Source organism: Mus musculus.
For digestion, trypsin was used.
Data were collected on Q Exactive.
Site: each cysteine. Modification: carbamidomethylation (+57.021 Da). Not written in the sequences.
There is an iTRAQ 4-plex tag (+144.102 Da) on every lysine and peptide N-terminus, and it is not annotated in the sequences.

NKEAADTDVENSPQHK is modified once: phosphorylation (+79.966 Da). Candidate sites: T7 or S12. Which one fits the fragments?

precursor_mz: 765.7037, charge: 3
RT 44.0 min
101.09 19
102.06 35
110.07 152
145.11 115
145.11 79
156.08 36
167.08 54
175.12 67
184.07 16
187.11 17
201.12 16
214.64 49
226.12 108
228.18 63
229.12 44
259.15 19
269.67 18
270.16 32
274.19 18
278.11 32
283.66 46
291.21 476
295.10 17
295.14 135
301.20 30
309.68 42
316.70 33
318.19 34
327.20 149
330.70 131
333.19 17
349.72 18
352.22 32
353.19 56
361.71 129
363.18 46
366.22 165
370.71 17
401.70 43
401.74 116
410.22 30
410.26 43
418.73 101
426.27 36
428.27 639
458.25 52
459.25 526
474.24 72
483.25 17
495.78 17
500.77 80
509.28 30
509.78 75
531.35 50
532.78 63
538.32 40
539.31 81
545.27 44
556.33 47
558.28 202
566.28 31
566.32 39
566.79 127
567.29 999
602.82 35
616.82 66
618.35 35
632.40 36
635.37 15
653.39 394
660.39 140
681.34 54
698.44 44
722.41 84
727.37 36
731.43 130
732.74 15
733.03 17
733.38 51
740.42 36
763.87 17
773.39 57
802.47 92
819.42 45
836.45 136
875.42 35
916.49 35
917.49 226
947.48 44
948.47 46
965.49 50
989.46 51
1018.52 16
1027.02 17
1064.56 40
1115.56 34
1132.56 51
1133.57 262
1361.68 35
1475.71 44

Site: S12. Peptide: NKEAADTDVENS[+79.9663]PQHK. S12 accounts for b7²⁺ at 509.78, b8²⁺ at 567.29 and b8 at 1133.57, which T7 cannot do.

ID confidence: almost certain, 99%
Explained peaks: y1 +K (291.21); y2 +H (428.27); y2²⁺ (214.64); y3 +Q (556.33); y4 +P (653.39); y4²⁺ (327.20); b1 +N (259.15); b2 +K (531.35); b3 +E (660.39); b3²⁺ (330.70); b4 +A (731.43); b4²⁺ (366.22); b5 +A (802.47); b5²⁺ (401.74); b6 +D (917.49); b6²⁺ (459.25); b7²⁺ +T (509.78); b8 +D (1133.57); b8²⁺ (567.29); b9²⁺ +V (616.82); b10 +E (1361.68); b10²⁺ (681.34); y1-NH3 (274.19); y2-H2O (410.26); y3-H2O (538.32); y3-NH3 (539.31); y3-NH3²⁺ (270.16); y4-H2O (635.37); y5-H3PO4 (722.41); y5-H3PO4²⁺ (361.71); y6-H3PO4 (836.45); y6-H3PO4²⁺ (418.73); y7-H3PO4 (965.49); y7-H3PO4²⁺ (483.25); y8-H3PO4 (1064.56); y8-H3PO4²⁺ (532.78); b7-H2O²⁺ (500.77); b8-H2O (1115.56); b8-H2O²⁺ (558.28); a3 (632.40); internal VE-CO (201.12); internal PQ (226.12); internal VE (229.12); internal PQH (363.18); immonium E (102.06); immonium H (110.07)